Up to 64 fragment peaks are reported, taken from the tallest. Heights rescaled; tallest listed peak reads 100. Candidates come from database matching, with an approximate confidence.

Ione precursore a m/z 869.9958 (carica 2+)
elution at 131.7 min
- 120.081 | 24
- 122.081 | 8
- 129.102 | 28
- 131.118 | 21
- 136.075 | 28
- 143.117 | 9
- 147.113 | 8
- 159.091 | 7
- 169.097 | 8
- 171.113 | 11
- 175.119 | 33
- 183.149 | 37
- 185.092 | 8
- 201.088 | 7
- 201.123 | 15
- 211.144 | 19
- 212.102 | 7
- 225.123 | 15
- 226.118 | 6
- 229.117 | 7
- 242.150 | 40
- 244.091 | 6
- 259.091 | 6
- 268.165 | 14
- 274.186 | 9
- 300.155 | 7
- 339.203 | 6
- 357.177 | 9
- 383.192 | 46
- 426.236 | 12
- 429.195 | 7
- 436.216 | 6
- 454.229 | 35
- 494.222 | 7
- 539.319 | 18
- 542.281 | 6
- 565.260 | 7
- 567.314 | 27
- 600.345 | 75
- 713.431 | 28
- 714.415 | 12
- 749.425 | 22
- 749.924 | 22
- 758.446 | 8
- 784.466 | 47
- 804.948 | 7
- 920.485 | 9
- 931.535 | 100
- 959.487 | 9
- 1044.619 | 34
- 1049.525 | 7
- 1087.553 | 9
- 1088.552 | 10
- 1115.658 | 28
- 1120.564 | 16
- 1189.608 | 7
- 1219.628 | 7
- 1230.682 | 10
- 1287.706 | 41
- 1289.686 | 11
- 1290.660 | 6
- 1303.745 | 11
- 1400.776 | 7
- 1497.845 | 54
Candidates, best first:
* IQPLGDAIFALPSAAVR: very strong
Elemental formula: C80H131N21O22 | Precursor error: -0.4 ppm | Explained intensity: 72% | Bonds covered: 12 of 16 | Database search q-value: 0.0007 | Protein match: Amine oxidase (PANT1444_LOCUS1568, A0A7S0HCL7) | Location: 157-173 | Residues the ladder does not order: I1-Q2, P12-A15
Ion assignments:
- imm(F), 120.081
- int. LG-CO, 143.117
- int. LG, 171.113
- y1+, 175.119
- int. PL-CO, 183.149
- int. PS, 185.092
- int. PL, 211.144
- b2-NH3+, 225.123
- int. QP, 226.118
- b2+, 242.150
- int. GDA, 244.091
- int. PLG, 268.165
- y2+, 274.186
- int. DAI, 300.155
- b3+, 339.203
- int. LGDA, 357.177
- int. PLGD, 383.192
- int. PSAAV, 426.236
- int. PLGDA, 454.229
- int. PLGDAI, 567.314
- y6+, 600.345
- y7+, 713.431
- y15++, 749.425
- y15++ iso1, 749.924
- y8+, 784.466
- y9+, 931.535
- y10+, 1044.619
- y11+, 1115.658
- y12+, 1230.682
- y13+, 1287.706
- y14+, 1400.776
- y15+, 1497.845

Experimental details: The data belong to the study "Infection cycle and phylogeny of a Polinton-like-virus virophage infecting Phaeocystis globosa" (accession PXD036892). Experimental condition: method: Q Exactive HF. The protease used was trypsin. Which fragmentation method? HCD.